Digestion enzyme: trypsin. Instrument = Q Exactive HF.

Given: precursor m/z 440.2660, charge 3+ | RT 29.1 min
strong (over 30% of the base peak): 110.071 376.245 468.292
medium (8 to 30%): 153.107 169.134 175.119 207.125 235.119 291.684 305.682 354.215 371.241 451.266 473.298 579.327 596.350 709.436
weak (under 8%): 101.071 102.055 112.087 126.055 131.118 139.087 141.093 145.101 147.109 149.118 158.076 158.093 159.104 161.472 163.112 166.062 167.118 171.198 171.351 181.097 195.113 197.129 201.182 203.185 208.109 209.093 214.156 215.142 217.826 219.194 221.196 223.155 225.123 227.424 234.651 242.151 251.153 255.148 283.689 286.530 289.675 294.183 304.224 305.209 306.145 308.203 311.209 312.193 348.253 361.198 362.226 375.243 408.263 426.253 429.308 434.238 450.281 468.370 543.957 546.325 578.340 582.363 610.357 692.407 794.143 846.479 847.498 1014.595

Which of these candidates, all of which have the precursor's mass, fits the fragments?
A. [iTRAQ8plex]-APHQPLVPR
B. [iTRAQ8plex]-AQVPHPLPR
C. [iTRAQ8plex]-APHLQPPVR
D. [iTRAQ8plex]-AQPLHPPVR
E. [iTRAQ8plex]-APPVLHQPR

(C)
A count of matched b and y ions gives 8 for A, 2 for B, 13 for C, 6 for D and 4 for E.

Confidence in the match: 99%
Fragment assignments:
- y(1), 175.119
- y(3), 371.241
- y(4), 468.292
- y(4)++, 234.651
- y(5), 596.350
- y(6), 709.436
- y(7), 846.479
- b(1), 376.245
- b(2), 473.298
- b(3), 610.357
- b(3)++, 305.682
- b(4)++, 362.226
- b(5)++, 426.253
- y(1)-NH3, 158.093
- y(3)-NH3, 354.215
- y(4)-H2O, 450.281
- y(4)-NH3, 451.266
- y(5)-NH3, 579.327
- y(6)-NH3, 692.407
- a(1), 348.253
- a(3), 582.363
- PP-CO internal, 167.118
- PV-CO internal, 169.134
- PP internal, 195.113
- PV internal, 197.129
- PH-CO internal, 207.125
- LQ-CO internal, 214.156
- PH internal, 235.119
- LQ internal, 242.151
- PPV internal, 294.183
- imm(Q), 101.071
- imm(H), 110.071
- imm(R-NH3), 112.087
- whole tag, 305.209